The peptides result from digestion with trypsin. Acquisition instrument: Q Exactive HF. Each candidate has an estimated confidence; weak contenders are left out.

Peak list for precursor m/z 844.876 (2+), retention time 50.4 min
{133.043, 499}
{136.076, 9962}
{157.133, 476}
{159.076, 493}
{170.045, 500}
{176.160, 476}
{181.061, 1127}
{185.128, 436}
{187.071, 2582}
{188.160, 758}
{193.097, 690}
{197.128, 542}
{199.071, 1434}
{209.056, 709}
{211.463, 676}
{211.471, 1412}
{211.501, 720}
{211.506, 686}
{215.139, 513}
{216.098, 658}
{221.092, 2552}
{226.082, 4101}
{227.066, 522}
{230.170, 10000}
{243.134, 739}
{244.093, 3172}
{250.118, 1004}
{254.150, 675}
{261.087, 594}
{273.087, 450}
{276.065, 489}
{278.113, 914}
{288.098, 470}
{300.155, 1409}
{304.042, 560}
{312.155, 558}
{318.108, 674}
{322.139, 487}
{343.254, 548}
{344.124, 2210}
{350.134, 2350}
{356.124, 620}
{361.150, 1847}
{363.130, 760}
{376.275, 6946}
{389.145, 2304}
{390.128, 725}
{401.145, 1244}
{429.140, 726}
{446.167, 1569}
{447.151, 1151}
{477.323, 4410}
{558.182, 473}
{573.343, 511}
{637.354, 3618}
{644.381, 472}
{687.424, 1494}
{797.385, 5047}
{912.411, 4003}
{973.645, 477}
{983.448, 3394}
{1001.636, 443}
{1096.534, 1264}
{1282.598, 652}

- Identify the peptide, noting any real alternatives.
  ENYGELADC(cam)C(cam)TK(tmt)
Confidence in the match: 0.99

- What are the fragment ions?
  {"imm C(cam)": 133.043, "imm Y": 136.076, "int LA-CO": 157.133, "int GE-CO": 159.076, "int LA": 185.128, "int GE": 187.071, "int YG-CO": 193.097, "int EL-CO": 215.139, "a2": 216.098, "int YG": 221.092, "b2-H2O": 226.082, "b2-NH3": 227.066, "cleaved tag": 230.170, "int EL": 243.134, "b2": 244.093, "int NY-CO": 250.118, "int DC(cam)": 276.065, "int NY": 278.113, "int GEL": 300.155, "int YGE": 350.134, "y1": 376.275, "b3-H2O": 389.145, "b3-NH3": 390.128, "b4-H2O": 446.167, "b4-NH3": 447.151, "y2": 477.323, "y3": 637.354, "y4": 797.385, "y5": 912.411, "y6": 983.448, "y7": 1096.534, "y9": 1282.598}